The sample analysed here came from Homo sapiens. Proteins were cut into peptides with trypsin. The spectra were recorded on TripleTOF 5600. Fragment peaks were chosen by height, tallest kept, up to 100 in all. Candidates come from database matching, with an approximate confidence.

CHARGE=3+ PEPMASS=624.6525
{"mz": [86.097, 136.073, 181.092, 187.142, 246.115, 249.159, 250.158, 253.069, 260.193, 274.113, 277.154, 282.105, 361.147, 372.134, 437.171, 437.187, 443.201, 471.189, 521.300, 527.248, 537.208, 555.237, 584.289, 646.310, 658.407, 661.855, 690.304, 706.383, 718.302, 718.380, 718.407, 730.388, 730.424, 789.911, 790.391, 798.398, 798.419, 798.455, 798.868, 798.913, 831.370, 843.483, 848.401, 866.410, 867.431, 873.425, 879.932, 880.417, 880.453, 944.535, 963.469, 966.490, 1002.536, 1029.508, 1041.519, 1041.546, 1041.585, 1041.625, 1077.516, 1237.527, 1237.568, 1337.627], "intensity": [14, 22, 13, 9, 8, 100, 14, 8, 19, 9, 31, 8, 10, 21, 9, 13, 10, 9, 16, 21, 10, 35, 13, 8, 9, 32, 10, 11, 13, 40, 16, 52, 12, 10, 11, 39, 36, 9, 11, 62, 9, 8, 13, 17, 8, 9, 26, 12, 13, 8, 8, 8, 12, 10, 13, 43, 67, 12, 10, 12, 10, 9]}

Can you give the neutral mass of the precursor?
It is 1870.936 Da, since (m/z − 1.00728) × 3 gives that value.

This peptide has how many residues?
Length: 16 residues.

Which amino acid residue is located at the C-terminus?
Residue: lysine (K).

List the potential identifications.
LYC(+57.02)LSGHPTLPC(+57.02)NVLK
Confidence: secure
Other candidates: none in contention

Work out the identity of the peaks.
imm L/I at 86.097 | imm Y at 136.073 | a2 at 249.159 | y2 at 260.193 | b2 at 277.154 | internal-PC(+57.02)N at 372.134 | b3 at 437.187 | y9^2+ at 521.300 | y12^2+ at 661.855 | y13^2+ at 718.380 | y6 at 730.388 | y14^2+ at 798.398 | b7 at 831.370 | y7 at 843.483 | y15^2+ at 879.932 | y8 at 944.535 | y9 at 1041.585

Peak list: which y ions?
y2, y6, y7, y8, y9, y12, y13, y14 and y15.

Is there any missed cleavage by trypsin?
None.

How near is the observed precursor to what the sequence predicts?
Compared with the calculated m/z (624.6551), the error amounts to -4.1 ppm.